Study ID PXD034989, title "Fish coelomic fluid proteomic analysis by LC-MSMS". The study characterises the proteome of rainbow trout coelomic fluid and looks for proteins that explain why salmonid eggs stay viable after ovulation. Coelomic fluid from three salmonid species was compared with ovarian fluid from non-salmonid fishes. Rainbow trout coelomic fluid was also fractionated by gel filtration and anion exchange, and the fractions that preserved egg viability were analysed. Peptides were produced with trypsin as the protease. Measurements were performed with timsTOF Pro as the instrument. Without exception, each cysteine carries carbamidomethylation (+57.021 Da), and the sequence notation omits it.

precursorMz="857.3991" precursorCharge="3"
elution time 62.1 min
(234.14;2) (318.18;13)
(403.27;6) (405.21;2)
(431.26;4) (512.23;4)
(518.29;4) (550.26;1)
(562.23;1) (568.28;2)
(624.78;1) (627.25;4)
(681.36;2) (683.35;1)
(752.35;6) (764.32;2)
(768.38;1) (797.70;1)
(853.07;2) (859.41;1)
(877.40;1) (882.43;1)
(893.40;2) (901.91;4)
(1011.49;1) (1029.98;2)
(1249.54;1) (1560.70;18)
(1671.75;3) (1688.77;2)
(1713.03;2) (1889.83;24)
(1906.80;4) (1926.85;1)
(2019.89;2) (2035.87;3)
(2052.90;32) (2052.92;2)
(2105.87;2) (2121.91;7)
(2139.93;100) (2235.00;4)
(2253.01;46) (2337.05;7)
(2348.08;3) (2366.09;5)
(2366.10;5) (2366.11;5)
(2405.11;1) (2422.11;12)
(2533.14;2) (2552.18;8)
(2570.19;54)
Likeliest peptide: FGLISYSNQPQSHFSLHDYDSK, firm
Formula: C116H164N30O37
Error: -4.6 ppm
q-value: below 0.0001
From protein: VWFA domain-containing protein (A0A8C9XHF1)
Residues: 1032-1053
Residues whose order the peaks leave open: F1-G2, P10-S12, H13-S15, Y19-D20, S21-K22
Peak identities: [(2139.93, "y18"), (2570.19, "parent"), (2253.01, "y19"), (2052.90, "y17"), (1889.83, "y16"), (1560.70, "y13"), (318.18, "b3"), (2337.05, "b20"), (2121.91, "y18-H2O"), (403.27, "a4"), (2366.11, "y20"), (431.26, "b4"), (518.29, "b5"), (2235.00, "y19-H2O"), (901.91, "y15++"), (512.23, "y4"), (627.25, "y5"), (2035.87, "y17-NH3"), (1671.75, "y14-NH3"), (2348.08, "y20-H2O"), (234.14, "y2"), (764.32, "y6"), (893.40, "y15-NH3++"), (1029.98, "b18++"), (1688.77, "y14"), (681.36, "b6"), (2405.11, "y21-H2O"), (768.38, "b7"), (624.78, "y10++"), (882.43, "b8"), (877.40, "y7")]